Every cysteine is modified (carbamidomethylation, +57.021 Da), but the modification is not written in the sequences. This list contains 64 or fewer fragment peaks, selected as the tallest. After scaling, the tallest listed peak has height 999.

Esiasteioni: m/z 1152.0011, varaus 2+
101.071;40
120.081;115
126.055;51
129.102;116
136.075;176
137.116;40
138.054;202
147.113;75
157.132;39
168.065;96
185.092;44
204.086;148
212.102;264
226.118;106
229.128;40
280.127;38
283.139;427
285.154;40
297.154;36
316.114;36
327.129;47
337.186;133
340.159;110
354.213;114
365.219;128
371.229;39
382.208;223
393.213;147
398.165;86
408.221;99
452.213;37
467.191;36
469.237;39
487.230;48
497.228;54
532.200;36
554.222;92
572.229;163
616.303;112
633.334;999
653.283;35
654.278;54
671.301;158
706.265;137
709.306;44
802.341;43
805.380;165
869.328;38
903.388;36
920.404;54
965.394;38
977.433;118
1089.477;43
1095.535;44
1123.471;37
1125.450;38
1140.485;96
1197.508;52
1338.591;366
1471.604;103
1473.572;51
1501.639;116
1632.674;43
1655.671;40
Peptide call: SSDPNAVMYPTYGN(+0.98)GDPQNFK
How sure: very high
Molecular formula: C100H143N25O36S
Source protein: Matrilysin (MMP7, P09237)
Neutral mass: 2301.988 Da
Residues the ladder does not order: S1-A6, P10-T11, G15-D16, P17-Q18, N19-F20
What each peak is:
y1: 147.113
y3: 408.221
y5: 633.334
y7: 805.380
y8: 920.404
y9: 977.433
y10: 1140.485
y12: 1338.591
y13: 1501.639
y14: 1632.674
b6: 572.229
b7: 671.301
b8: 802.341
b9: 965.394
y1-H2O: 129.102
y5-NH3: 616.303
y8-NH3: 903.388
y10-NH3: 1123.471
b6-H2O: 554.222
b7-H2O: 653.283
b7-NH3: 654.278
int(PN): 212.102
int(PQ): 226.118
int(PNA): 283.139
int(NAV): 285.154
int(DPN): 327.129
int(PQN): 340.159
int(PNAV): 382.208
int(DPNA): 398.165
int(PQNF): 487.230
Q immonium: 101.071
F immonium: 120.081
Y immonium: 136.075

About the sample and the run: The material is from Homo sapiens. Sample conditions: material: breast tumour tissue (FFPE) spiked with super-SILAC mix. Fragmentation technique: HCD.